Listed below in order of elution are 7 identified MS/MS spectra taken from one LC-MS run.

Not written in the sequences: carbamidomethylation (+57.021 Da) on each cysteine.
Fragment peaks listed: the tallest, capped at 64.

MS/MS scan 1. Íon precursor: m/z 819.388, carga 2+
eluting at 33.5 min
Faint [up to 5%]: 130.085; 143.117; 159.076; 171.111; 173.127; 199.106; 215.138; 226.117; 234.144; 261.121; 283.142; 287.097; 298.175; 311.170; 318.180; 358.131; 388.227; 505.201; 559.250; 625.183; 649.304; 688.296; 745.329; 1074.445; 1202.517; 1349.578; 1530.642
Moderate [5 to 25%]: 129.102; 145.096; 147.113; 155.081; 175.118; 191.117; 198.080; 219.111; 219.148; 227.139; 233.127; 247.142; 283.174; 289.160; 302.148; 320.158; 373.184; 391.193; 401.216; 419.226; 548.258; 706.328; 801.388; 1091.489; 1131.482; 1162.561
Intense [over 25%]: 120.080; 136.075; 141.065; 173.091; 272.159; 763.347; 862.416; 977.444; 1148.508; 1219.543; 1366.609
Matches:
* TAVFAGNDVGGTCVNR	0.99
Chemical formula: C67H108N22O24S
Matched intensity: 80%
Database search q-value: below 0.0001
Taxon: Phaeodactylum tricornutum
Order not fixed by the main ion series: T1-A2
Annotation: 175.118 y1, 289.160 y2, 388.227 y3, 548.258 y4, 649.304 y5, 706.328 y6, 763.347 y7, 862.416 y8, 977.444 y9, 1091.489 y10, 1148.508 y11, 1219.543 y12, 1366.609 y13, 173.091 b2, 272.159 b3, 419.226 b4, 1131.482 y11-NH3, 1202.517 y12-NH3, 1349.578 y13-NH3, 155.081 b2-H2O, 401.216 b4-H2O, 145.096 a2, 141.065 int(GT-H2O), 143.117 int(AV-CO), 159.076 int(GT), 171.111 int(AV), 191.117 int(FA-CO), 219.111 int(FA), 219.148 int(VF-CO), 247.142 int(VF), 287.097 int(GND), 318.180 int(AVF), 358.131 int(AGND), 120.080 immonium F

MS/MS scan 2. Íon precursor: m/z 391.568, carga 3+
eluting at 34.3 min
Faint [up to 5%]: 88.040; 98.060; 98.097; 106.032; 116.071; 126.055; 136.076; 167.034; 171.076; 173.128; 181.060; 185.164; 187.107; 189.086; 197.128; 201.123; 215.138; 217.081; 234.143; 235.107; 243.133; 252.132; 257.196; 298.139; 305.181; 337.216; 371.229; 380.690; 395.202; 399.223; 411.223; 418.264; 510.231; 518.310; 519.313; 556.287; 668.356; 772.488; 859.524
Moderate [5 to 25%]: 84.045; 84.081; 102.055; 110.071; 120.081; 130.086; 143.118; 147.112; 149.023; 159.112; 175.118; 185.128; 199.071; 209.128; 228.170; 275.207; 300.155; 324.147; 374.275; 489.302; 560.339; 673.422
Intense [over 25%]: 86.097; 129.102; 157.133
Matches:
* ALESVLADVKK	0.99
Chemical formula: C52H93N13O17
Matched intensity: 73%
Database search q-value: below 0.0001
Taxon: Phaeodactylum tricornutum
Order not fixed by the main ion series: A1-L2
Annotation: 147.112 y1, 275.207 y2, 374.275 y3, 489.302 y4, 560.339 y5, 673.422 y6, 337.216 y6^2, 772.488 y7, 859.524 y8, 185.128 b2, 129.102 y1-H2O, 130.086 y1-NH3, 257.196 y2-H2O, 157.133 a2, 159.112 int(SV-CO), 187.107 int(SV), 189.086 int(ES-CO), 199.071 int(ES-H2O), 215.138 int(LE-CO), 217.081 int(ES), 228.170 int(VK), 243.133 int(LE), 300.155 int(LAD), 371.229 int(SVLA), 399.223 int(VLAD), 84.045 immonium E-H2O, 84.081 immonium K-NH3, 86.097 immonium L/I, 88.040 immonium D, 102.055 immonium E

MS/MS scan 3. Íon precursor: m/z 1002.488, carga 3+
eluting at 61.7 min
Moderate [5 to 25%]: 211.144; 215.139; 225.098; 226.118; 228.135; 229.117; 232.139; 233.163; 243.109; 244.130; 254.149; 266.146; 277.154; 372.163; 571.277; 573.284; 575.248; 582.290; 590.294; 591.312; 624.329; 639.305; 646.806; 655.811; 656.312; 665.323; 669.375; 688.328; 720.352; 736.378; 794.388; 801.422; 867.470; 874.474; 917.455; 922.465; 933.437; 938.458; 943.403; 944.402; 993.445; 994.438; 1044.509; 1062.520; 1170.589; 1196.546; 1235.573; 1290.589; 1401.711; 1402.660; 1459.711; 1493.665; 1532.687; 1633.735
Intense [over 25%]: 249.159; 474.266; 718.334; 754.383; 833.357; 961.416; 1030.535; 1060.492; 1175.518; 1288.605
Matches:
* LYPSVGHLYPAGTTM(+15.99)LIDVQDEDELGR	0.99
Chemical formula: C132H205N33O45S
Matched intensity: 58%
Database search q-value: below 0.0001
Taxon: Phaeodactylum tricornutum
Order not fixed by the main ion series: L1-Y2, P3-H7, P10-L16, E22-D23, E24-L25, G26-R27
Annotation: 232.139 y2, 474.266 y4, 718.334 y6, 833.357 y7, 961.416 y8, 1060.492 y9, 1175.518 y10, 1288.605 y11, 277.154 b2, 754.383 b7, 867.470 b8, 1030.535 b9, 571.277 y5-H2O, 943.403 y8-H2O, 944.402 y8-NH3, 736.378 b7-H2O, 249.159 a2, 226.118 int(PAG), 228.135 int(VQ), 229.117 int(ID), 244.130 int(SVG), 575.248 int(PAGTTM(+15.99))

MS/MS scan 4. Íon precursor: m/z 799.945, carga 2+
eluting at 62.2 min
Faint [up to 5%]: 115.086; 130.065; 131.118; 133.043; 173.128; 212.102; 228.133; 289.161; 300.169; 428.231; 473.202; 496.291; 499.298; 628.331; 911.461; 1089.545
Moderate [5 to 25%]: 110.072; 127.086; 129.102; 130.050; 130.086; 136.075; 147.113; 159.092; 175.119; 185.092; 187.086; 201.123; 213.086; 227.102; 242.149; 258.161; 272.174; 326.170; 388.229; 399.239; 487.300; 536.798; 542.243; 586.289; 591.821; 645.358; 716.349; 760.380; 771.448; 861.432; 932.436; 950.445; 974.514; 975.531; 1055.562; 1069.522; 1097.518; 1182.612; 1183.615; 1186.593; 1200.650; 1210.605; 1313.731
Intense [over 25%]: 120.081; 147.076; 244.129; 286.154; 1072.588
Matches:
* VWIQPGFGNIVVNR	0.99
Chemical formula: C75H115N21O18
Matched intensity: 49%
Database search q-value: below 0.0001
Taxon: Phaeodactylum tricornutum
Order not fixed by the main ion series: V1-W2, G6-F7, G8-I10
Annotation: 175.119 y1, 289.161 y2, 388.229 y3, 487.300 y4, 771.448 y7, 975.531 y9, 1072.588 y10, 536.798 y10^2, 1200.650 y11, 1313.731 y12, 286.154 b2, 399.239 b3, 1055.562 y10-NH3, 1183.615 y11-NH3, 258.161 a2, 228.133 int(NI), 242.149 int(IQ), 272.174 int(WI-CO), 300.169 int(WI), 428.231 int(WIQ), 120.081 immonium F, 159.092 immonium W

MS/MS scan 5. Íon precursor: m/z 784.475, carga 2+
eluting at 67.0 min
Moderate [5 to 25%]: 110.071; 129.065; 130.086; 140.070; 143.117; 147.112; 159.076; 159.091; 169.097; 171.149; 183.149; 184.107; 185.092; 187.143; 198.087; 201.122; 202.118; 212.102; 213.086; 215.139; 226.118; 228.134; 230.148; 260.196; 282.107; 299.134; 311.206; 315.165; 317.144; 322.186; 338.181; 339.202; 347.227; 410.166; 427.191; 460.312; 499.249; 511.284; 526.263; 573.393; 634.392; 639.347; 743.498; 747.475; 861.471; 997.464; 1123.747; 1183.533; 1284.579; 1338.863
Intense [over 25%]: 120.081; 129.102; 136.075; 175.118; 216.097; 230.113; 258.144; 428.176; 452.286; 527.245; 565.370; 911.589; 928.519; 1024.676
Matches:
* QTSQVLPAGLILSIK	0.99
Chemical formula: C71H126N18O21
Matched intensity: 49%
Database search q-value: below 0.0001
Taxon: Phaeodactylum tricornutum
Order not fixed by the main ion series: Q1-T2, P7-A8, G9-L10
Annotation: 147.112 y1, 260.196 y2, 347.227 y3, 460.312 y4, 573.393 y5, 743.498 y7, 911.589 y9, 1024.676 y10, 1123.747 y11, 230.113 b2, 317.144 b3, 129.102 y1-H2O, 130.086 y1-NH3, 212.102 b2-H2O, 213.086 b2-NH3, 299.134 b3-H2O, 427.191 b4-H2O, 428.176 b4-NH3, 526.263 b5-H2O, 527.245 b5-NH3, 639.347 b6-H2O, 202.118 a2, 226.118 int(PAG), 315.165 int(SQV), 339.202 int(LPAG), 452.286 int(PAGLI), 565.370 int(PAGLIL)

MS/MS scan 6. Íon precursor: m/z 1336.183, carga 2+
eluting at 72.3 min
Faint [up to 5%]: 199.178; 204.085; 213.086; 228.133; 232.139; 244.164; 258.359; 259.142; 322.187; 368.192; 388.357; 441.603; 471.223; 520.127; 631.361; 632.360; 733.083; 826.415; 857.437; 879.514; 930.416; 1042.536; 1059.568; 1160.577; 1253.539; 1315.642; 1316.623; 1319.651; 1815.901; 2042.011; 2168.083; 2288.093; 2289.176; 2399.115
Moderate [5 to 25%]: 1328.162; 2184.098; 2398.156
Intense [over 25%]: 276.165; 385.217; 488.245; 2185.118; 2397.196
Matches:
* RLDFVPEVSALEQETIQIDPDTR	0.90
Chemical formula: C116H187N31O41
Matched intensity: 56%
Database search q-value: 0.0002
Taxon: Phaeodactylum tricornutum
Order not fixed by the main ion series: R1-D3, F4-E12, Q13-D19, P20-D21, T22-R23
Annotation: 276.165 y2, 488.245 y4, 1315.642 y11, 385.217 b3, 2184.098 b19, 259.142 y2-NH3, 471.223 y4-NH3, 368.192 b3-NH3, 213.086 int(DP)

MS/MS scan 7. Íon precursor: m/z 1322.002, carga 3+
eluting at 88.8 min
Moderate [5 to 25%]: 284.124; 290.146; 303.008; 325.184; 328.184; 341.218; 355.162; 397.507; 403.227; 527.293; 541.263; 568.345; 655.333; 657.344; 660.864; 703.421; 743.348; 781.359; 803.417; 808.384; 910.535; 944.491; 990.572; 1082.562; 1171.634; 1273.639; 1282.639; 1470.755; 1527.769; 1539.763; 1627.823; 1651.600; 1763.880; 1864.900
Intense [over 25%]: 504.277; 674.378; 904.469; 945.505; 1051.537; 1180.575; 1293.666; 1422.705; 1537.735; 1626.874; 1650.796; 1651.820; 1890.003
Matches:
* IIAQAADKVGDTGSTVVEESQTLIDEIEFTEGLTIDR	0.90
Chemical formula: C170H279N43O65
Matched intensity: 58%
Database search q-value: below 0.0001
Taxon: Phaeodactylum tricornutum
Order not fixed by the main ion series: I1-A6, D7-V9, G10-V17, E18-T22, G32-L33, D36-R37
Annotation: 290.146 y2, 403.227 y3, 504.277 y4, 674.378 y6, 803.417 y7, 904.469 y8, 1051.537 y9, 1180.575 y10, 1293.666 y11, 1422.705 y12, 1537.735 y13, 1650.796 y14, 1763.880 y15, 568.345 b6, 910.535 b9, 1626.874 b17, 657.344 y6-NH3, 655.333 b14-H2O^2, 328.184 int(VVE)

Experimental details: Sample source (organism): Phaeodactylum tricornutum. The study follows the in vivo localisation of fluorescently tagged iron starvation induced proteins in the diatom Phaeodactylum tricornutum under different iron sources and iron status. A global proteomic analysis compared iron-deficient cells with iron-deficient cells exposed to the siderophore-analogue gallium-desferrichrome (Ga(III)-DFCH) to identify cellular responses to siderophores. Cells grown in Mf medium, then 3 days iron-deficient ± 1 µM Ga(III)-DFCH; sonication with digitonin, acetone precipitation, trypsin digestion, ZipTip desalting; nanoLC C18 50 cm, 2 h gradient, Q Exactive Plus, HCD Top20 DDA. Cleavage enzyme: trypsin. Analysis was carried out on Q Exactive Plus.